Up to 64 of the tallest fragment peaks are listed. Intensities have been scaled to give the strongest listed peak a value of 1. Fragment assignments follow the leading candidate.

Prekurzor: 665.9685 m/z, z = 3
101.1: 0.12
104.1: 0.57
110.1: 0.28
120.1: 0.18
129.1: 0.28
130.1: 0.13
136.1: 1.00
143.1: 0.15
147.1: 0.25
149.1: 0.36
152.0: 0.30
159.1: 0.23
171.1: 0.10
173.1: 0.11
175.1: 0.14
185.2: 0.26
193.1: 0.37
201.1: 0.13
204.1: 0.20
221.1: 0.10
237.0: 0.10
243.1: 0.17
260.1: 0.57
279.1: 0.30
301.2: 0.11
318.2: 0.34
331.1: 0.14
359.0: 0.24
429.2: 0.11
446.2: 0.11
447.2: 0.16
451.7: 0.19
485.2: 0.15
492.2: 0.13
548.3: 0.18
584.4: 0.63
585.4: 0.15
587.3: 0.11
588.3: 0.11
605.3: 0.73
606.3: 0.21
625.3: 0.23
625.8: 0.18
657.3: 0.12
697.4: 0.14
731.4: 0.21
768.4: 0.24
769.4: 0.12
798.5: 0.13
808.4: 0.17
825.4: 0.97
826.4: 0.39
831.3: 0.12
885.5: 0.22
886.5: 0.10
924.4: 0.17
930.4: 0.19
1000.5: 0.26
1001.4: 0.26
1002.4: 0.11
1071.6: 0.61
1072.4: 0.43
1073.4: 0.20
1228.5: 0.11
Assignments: no ion series assigned
Sequence: unknown
Observed mass: 1994.884 Da

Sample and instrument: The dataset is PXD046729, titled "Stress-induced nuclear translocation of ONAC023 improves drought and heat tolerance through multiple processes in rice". The sample originates from Oryza sativa. The study asks how the rice NAC transcription factor ONAC023 is moved into the nucleus under drought and heat stress. Anti-FLAG immunoprecipitation followed by mass spectrometry was done on seedlings of a line overexpressing FLAG-tagged ONAC023 and on wild-type seedlings, after drought or heat stress, in two repeats, to find interacting proteins. The instrument was LTQ Orbitrap Velos. The fragment scans are low resolution (about ±0.5 m/z).